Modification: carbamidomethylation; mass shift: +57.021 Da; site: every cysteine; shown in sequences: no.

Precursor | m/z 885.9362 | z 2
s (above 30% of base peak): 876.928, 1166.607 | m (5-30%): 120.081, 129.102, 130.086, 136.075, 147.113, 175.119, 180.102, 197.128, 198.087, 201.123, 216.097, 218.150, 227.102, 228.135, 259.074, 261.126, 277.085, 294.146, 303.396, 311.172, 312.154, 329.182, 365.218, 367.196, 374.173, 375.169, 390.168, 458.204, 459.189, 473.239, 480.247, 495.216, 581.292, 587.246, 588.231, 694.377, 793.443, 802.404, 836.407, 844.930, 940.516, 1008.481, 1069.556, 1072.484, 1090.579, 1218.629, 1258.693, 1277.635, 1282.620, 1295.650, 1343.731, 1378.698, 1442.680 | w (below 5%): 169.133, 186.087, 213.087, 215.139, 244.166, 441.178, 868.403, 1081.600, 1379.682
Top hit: QSLM[Oxidation]EPEFVLTDFAK [almost certain]
Formula: C80H123N17O26S
Precursor error: +1.8 ppm
Bonds covered: 13 of 14
From protein: E1 ubiquitin-activating enzyme (UBA1, A0A2B4S6K8)
Location: 314-328
Organism: Stylophora pistillata
Measured neutral mass: 1769.858 Da
Residues whose order the peaks leave open: Q1-S2
Ion assignments:
* 120.081 = imm. F
* 129.102 = y1-H2O
* 130.086 = y1-NH3
* 147.113 = y1
* 197.128 = internal-LT-H2O
* 198.087 = b2-H2O
* 201.123 = y2-NH3
* 215.139 = internal-LT
* 216.097 = b2
* 218.150 = y2
* 227.102 = internal-EP
* 259.074 = internal-M[Oxidation]E-H2O
* 261.126 = internal-LM[Oxidation]
* 277.085 = internal-M[Oxidation]E
* 311.172 = b3-H2O
* 312.154 = b3-NH3
* 329.182 = b3
* 365.218 = y3
* 374.173 = internal-PEF
* 390.168 = internal-LM[Oxidation]E
* 458.204 = b4-H2O
* 459.189 = b4-NH3
* 473.239 = internal-PEFV
* 480.247 = y4
* 581.292 = y5
* 587.246 = b5-H2O
* 588.231 = b5-NH3
* 694.377 = y6
* 793.443 = y7
* 876.928 = p-H2O++
* 940.516 = y8
* 1069.556 = y9
* 1166.607 = y10
* 1277.635 = y11-H2O
* 1295.650 = y11
* 1442.680 = y12

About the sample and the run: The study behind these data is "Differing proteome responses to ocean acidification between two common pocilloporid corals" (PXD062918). Organism: Stylophora pistillata. Tissue lysed in 5% SDS buffer with grinding and sonication, reduced (DTT), alkylated (IAA), ethanol-precipitated, digested with trypsin, C18 SPE desalted; label-free LC-MS/MS on Q Exactive HF (P. damicornis) and Orbitrap Fusion Lumos. Sample conditions: material: whole body tissue; treatment: seawater pCO2 ~480 ppm (control); time: 62 days; medium: seawater at 28 C; method: Q Exactive HF, label-free. The digesting enzyme was trypsin. Precursors were fragmented using HCD.